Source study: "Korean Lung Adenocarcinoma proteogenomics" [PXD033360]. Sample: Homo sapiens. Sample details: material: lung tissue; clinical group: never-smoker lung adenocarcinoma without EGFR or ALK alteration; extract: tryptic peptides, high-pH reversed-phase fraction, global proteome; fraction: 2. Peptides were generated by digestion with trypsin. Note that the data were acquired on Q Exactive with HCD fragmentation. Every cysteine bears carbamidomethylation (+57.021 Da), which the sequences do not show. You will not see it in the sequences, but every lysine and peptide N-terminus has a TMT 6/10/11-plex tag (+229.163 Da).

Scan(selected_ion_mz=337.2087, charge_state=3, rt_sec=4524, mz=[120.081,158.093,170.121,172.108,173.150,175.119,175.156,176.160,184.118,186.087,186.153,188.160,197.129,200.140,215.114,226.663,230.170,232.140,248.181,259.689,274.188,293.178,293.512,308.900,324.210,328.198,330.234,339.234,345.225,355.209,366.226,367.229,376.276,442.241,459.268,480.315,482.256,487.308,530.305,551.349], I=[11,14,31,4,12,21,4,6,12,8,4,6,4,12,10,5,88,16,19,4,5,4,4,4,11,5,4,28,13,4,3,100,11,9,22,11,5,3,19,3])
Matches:
- HIANIGR [confident, 99%]
Error: +1.1 ppm
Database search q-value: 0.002
Protein match: F-actin-capping protein subunit beta (CAPZB, P47756)
Species: Homo sapiens
Cleavage: one end was not made by the enzyme
Order not shown by the fragments: none
Peak labels:
ion	m/z
y1-NH3	158.093
y1	175.119
b1^2	184.118
AN internal	186.087
y2-NH3	215.114
cleaved tag	230.170
y2	232.140
y3-NH3	328.198
a1	339.234
y3	345.225
b1	367.229
y4-NH3	442.241
y4	459.268
b2	480.315
y5	530.305
b3	551.349